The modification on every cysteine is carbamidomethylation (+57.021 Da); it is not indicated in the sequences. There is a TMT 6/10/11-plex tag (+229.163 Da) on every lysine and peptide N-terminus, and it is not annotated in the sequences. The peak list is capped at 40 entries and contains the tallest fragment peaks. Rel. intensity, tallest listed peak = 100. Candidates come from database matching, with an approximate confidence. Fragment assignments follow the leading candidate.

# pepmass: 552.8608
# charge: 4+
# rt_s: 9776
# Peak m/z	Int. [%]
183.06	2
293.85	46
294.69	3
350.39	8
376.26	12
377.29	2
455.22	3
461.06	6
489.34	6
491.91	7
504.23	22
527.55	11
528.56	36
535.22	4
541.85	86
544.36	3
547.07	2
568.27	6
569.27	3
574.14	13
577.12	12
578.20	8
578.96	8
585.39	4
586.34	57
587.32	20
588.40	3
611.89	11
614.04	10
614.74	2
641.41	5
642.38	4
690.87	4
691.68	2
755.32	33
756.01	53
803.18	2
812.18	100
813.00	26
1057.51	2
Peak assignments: 376.26 y1; 489.34 y2; 586.34 y3; 293.85 y3 2+; 350.39 y4 2+; 756.01 y9 2+; 585.39 b3; 577.12 b6 2+; 641.41 b7 2+; 690.87 b8 2+; 755.32 b9 2+; 812.18 b10 2+; 803.18 b10-H2O 2+; 528.56 b5 2+ or y7 2+; 377.29 y1 isotope; 587.32 y3 isotope
ID: LLEIKPEVELPLK
Assignment confidence: very high, 99%
Modifications: only the fixed ones
Monoisotopic mass: 2207.4113 Da
Error: +1.3 ppm
Bonds covered: 9 of 12
Protein's organism: Homo sapiens
Order taken from the database: L1-E3, K5-P6

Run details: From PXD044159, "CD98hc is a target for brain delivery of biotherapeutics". The sample was prepared from Homo sapiens. enzyme=trypsin. Fragmentation: CID; instrument: Orbitrap Fusion. MS2 resolution: low (0.5 m/z tolerance).